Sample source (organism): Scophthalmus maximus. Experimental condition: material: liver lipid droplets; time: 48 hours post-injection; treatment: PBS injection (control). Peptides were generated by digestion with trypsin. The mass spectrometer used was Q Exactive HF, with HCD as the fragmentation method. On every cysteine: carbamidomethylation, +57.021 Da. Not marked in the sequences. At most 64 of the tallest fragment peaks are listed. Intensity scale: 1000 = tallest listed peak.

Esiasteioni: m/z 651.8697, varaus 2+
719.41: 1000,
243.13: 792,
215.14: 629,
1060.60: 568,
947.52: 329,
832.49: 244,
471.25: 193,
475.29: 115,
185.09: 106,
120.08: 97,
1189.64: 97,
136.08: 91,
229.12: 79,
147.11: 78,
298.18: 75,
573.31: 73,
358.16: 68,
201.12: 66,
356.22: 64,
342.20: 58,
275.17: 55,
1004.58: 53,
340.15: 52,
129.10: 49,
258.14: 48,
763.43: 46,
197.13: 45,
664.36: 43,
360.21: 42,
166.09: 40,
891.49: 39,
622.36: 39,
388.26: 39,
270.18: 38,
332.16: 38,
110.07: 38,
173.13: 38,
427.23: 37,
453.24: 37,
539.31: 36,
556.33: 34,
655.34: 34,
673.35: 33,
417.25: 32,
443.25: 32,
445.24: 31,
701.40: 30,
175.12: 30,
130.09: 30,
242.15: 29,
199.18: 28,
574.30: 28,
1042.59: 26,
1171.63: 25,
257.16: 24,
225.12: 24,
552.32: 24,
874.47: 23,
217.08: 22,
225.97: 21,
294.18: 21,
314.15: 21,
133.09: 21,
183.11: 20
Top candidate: LELDLPFSLQK 0.99
Modified residues: none
Elemental formula: C61H99N13O18
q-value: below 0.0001
Neutral mass: 1301.725 Da
Residues the ladder does not order: none
Peak labels:
y6: 719.41
b2: 243.13
a2: 215.14
y9: 1060.60
y8: 947.52
y7: 832.49
b4: 471.25
y4: 475.29
Imm-F: 120.08
y10: 1189.64
int. LD: 229.12
y1: 147.11
int. ELD: 358.16
int. SL: 201.12
b3: 356.22
int. LDL: 342.20
y2: 275.17
int. ELD-H2O: 340.15
y1-H2O: 129.10
y2-NH3: 258.14
y6++: 360.21
y5: 622.36
y3: 388.26
int. PFS: 332.16
int. SL-CO: 173.13
b4-H2O: 453.24
a4: 443.25
int. LPFS: 445.24
y6-H2O: 701.40
y1-NH3: 130.09
int. LQ: 242.15
y9-H2O: 1042.59
y10-H2O: 1171.63
y2-H2O: 257.16
b2-H2O: 225.12
int. SL-H2O: 183.11